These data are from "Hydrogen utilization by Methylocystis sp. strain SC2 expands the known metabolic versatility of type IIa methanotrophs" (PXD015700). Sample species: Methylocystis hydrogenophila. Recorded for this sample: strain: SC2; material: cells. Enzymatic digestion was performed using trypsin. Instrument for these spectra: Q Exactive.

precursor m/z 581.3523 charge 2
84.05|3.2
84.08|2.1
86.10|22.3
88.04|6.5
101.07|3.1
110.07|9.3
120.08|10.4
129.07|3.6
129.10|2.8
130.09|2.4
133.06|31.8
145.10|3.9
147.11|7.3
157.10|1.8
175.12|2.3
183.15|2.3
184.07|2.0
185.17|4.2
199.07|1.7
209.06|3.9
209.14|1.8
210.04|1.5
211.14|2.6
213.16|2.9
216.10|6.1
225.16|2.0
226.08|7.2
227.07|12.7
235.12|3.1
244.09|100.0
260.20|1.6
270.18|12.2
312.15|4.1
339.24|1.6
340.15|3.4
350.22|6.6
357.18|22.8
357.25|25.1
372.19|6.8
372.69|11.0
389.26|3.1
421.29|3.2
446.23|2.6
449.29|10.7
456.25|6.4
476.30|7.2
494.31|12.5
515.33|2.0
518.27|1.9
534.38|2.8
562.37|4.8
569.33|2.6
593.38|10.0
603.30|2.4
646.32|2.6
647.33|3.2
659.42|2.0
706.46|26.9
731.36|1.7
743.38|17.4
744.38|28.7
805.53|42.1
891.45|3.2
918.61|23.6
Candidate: DQIVLVHPIK
Estimated confidence: very high, 99%
Other candidates: none found
Mods: none
Elemental formula: C54H92N14O14
Calculated monoisotopic mass: 1160.6917 Da
Error: -1.5 ppm
Intensity explained: 69%
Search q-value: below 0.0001
Observed mass: 1160.690 Da
Peak labels:
244.09 b2
805.53 y7
706.46 y6
357.25 y3
918.61 y8
357.18 b3
86.10 L/I immonium
227.07 b2-NH3
494.31 y4
449.29 internal VLVH
593.38 y5
110.07 H immonium
147.11 y1
476.30 y4-H2O
226.08 b2-H2O
350.22 internal LVH
88.04 a1
456.25 b4
216.10 a2
185.17 internal IV-CO
340.15 b3-NH3
84.05 Q-NH3 immonium
101.07 Q immonium
235.12 internal HP
213.16 internal IV
129.10 y1-H2O
569.33 b5
211.14 internal PI
130.09 y1-NH3
183.15 internal PI-CO
84.08 K-NH3 immonium
515.33 y9-NH3^2
260.20 y2
339.24 y3-H2O